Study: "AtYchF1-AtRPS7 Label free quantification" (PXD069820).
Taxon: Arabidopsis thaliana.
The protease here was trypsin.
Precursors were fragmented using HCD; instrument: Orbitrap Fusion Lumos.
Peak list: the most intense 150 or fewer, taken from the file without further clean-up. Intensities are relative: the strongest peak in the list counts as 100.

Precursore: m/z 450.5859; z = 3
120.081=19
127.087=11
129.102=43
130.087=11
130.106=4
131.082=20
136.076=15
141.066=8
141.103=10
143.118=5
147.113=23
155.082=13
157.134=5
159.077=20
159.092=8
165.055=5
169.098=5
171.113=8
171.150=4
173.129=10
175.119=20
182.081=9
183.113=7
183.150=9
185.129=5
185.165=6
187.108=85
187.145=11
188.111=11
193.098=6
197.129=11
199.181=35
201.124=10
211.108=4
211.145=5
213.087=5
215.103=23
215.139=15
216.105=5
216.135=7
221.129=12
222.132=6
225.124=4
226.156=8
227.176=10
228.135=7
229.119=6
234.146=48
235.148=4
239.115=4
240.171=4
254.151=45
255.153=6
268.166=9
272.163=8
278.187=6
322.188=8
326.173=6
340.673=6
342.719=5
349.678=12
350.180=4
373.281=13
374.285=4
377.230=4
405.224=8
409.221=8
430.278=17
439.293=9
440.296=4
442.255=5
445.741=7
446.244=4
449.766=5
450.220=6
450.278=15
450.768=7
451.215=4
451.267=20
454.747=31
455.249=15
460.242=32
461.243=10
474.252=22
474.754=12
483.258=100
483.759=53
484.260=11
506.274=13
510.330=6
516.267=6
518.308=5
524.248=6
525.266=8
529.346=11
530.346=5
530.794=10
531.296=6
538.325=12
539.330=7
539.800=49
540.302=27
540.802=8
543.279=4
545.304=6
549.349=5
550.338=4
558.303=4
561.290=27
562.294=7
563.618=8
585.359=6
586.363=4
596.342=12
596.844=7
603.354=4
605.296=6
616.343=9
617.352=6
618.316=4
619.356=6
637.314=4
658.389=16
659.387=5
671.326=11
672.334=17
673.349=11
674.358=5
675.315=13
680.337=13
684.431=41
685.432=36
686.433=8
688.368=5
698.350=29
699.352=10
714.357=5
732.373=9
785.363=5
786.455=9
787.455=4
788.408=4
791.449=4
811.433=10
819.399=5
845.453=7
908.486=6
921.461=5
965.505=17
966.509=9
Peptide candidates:
1. GTLLGPLHTPESK [confident, 99%]
Molecular formula: C60H100N16O19; Calculated monoisotopic mass: 1348.7351 Da; Mass error: +0.6 ppm; Bond coverage: 10 of 12; Residues the ladder does not order: G1-T2, P10-E11
Ions assigned: 127.09: internal GP-CO, 129.10: y1-H2O, 130.09: y1-NH3, 130.11: y1-H2O isotope, 131.08: a2, 141.07: b2-H2O, 143.12: internal LG-CO, 147.11: y1, 155.08: internal GP, 159.08: b2, 171.11: internal LG, 183.15: internal PL-CO, 187.15: internal TL-CO, 197.13: internal TL-H2O, 199.18: internal LL-CO, 211.15: internal PL, 215.14: internal TL, 216.14: y2-H2O, 227.18: internal LL, 234.15: y2, 235.15: y2 isotope, 239.12: internal HT, 254.15: b3-H2O, 255.15: b3-H2O isotope, 268.17: internal LGP, 272.16: b3, 340.67: y6-H2O++, 349.68: y6++, 350.18: y6++ isotope, 405.22: internal GPLH, 445.74: y8-H2O++, 446.24: y8-H2O++ isotope, 454.75: y8++, 455.25: y8++ isotope, 460.24: y4, 461.24: y4 isotope, 474.25: y9-H2O++, 474.75: y9-H2O++ isotope, 483.26: y9++, 483.76: y9++ isotope, 484.26: y9++ 2nd isotope, 530.79: y10-H2O++, 531.30: y10-H2O++ isotope, 539.80: y10++, 540.30: y10++ isotope, 540.80: y10++ 2nd isotope, 543.28: y5-H2O, 561.29: y5, 562.29: y5 isotope, 596.34: y11++, 596.84: y11++ isotope, 680.34: y6-H2O, 698.35: y6, 699.35: y6 isotope, 811.43: y7, 908.49: y8, 965.51: y9, 966.51: y9 isotope